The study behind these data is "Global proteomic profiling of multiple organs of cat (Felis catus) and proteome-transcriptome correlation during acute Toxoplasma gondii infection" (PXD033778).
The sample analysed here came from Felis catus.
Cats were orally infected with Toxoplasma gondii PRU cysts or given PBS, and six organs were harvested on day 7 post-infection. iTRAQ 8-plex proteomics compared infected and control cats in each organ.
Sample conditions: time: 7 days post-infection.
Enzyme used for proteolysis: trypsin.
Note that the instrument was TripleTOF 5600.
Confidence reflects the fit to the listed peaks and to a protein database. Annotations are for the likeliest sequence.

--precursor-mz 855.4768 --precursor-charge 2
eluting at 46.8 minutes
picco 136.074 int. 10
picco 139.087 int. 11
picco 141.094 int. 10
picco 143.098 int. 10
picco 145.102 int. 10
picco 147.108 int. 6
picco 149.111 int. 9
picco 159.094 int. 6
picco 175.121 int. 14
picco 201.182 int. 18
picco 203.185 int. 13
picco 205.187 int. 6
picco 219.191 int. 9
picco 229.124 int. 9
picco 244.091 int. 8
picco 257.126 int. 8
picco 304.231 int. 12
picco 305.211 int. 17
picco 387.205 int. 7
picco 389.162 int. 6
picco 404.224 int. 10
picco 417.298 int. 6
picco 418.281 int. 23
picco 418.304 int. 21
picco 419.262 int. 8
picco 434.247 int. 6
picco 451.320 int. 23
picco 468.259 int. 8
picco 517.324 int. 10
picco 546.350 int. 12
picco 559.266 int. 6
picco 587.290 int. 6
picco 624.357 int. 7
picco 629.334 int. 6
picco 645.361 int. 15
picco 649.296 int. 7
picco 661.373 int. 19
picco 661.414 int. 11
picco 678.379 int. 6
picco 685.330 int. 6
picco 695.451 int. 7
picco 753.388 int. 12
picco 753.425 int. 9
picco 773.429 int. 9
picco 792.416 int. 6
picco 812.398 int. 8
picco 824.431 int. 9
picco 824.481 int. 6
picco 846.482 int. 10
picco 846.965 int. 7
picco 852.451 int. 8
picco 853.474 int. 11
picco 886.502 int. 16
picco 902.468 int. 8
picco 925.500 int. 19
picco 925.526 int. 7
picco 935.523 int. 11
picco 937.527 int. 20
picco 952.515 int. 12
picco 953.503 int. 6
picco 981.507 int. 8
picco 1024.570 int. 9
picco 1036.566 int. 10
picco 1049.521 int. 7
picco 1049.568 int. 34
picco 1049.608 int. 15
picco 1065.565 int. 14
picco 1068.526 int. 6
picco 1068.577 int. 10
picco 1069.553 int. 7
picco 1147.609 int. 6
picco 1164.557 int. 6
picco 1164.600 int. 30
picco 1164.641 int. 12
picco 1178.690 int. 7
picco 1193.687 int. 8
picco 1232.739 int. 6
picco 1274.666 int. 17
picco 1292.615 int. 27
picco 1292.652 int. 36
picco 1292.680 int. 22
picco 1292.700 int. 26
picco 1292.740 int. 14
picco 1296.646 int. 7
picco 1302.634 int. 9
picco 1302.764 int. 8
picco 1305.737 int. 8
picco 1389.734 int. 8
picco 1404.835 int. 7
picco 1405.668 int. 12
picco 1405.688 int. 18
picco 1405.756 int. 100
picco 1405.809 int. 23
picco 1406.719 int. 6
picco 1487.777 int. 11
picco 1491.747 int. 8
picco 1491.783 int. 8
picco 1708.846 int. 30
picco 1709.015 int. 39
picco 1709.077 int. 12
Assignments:
1292.652,y11
1049.568,y9
1164.600,y10
418.304,b1
937.527,b5
661.373,b3
1274.666,y11-H2O
305.211,tag ion
886.502,y8
645.361,y6
1065.565,b6
175.121,y1
546.350,b2
404.224,y4
846.482,parent-H2O 2+
136.074,imm Y
229.124,y2-NH3
773.429,y7
824.431,b4
1389.734,b9-H2O
387.205,y4-NH3
846.965,parent-NH3 2+
Candidate peptides:
#1 (+304.21)-IQDYLQQLTGAR [near certain]
PTMs: an iTRAQ 8-plex tag on the N-terminus
Molecular formula: C68[13C]7H124N21[15N]O23
Calculated mass: 1708.9415 Da
Precursor error: -1.4 ppm
Share of listed intensity explained: 27%
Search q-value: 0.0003
Organism: Felis catus
Neutral mass: 1708.939 Da
Stretches of unproven order: Q7-L8, T9-A11